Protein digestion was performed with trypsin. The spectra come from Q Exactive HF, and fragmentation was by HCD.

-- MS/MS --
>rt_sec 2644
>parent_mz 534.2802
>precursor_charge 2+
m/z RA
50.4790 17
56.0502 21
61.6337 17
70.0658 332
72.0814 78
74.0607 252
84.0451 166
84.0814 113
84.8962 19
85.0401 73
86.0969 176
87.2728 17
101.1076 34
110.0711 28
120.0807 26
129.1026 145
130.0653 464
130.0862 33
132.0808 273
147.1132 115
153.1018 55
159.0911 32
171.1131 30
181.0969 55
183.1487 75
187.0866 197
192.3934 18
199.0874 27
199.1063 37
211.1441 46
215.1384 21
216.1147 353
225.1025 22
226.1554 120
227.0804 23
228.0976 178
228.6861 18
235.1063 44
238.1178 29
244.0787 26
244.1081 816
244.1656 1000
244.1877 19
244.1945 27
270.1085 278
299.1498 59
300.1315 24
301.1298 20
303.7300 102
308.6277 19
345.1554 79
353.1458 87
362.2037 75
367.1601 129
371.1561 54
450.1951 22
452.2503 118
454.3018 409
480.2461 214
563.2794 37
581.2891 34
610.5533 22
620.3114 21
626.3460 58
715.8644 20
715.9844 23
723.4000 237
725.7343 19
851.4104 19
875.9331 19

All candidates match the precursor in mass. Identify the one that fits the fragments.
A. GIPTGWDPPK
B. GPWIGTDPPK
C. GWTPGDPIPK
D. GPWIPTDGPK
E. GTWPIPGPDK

Option C, GWTPGDPIPK.

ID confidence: firm, 99%
Annotated peaks: 147.1132 is y1, 244.1656 is y2, 454.3018 is y4, 626.3460 is y6, 723.4000 is y7, 362.2037 is y7^2, 244.1081 is b2, 345.1554 is b3, 129.1026 is y1-18, 130.0862 is y1-17, 226.1554 is y2-18, 216.1147 is a2, 171.1131 is int. TP-28, 181.0969 is int. TP-18, 183.1487 is int. PI-28, 199.1063 is int. TP, 211.1441 is int. PI, 270.1085 is int. PGD, 367.1601 is int. PGDP, 371.1561 is int. TPGD, 480.2461 is int. PGDPI, 70.0658 is P immonium, 74.0607 is T immonium, 84.0814 is K-17 immonium, 86.0969 is L/I immonium, 101.1076 is K immonium, 159.0911 is W immonium